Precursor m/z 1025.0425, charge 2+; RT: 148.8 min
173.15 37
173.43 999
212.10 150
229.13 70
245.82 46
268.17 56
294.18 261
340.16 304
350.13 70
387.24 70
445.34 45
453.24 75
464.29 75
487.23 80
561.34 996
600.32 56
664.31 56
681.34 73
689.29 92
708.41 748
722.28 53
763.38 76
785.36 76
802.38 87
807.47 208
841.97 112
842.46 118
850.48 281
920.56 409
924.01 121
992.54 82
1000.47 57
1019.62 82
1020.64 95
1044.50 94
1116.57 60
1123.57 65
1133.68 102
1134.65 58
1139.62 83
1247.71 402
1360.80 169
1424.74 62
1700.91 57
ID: SDFPNQINNVLVFPGIFK
Estimated probability: 0.99
PTMs: none; Calculated monoisotopic mass: 2048.0731 Da; Precursor error: -1.3 ppm; Matched intensity: 64%; Bond coverage: 11 of 17; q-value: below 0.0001; Observed mass: 2048.070 Da; Residues whose order the peaks leave open: S1-D2, P4-Q6, G15-I16, F17-K18
Annotation:
212.10	int. PN
268.17	int. PGI
294.18	y2
340.16	int. PNQ
350.13	b3
453.24	int. PNQI
464.29	y4
487.23	int. FPNQ
561.34	y5
689.29	b6
708.41	y6
807.47	y7
841.97	y15-NH3++
850.48	y15++
920.56	y8
924.01	y16++
1019.62	y9
1247.71	y11
1360.80	y12

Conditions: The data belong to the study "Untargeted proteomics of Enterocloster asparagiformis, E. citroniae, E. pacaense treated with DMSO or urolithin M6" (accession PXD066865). Conditions of this sample: material: cell lysate; treatment: vehicle (DMSO); time: 4 h. enzyme=trypsin. The instrument in this experiment was Orbitrap Fusion.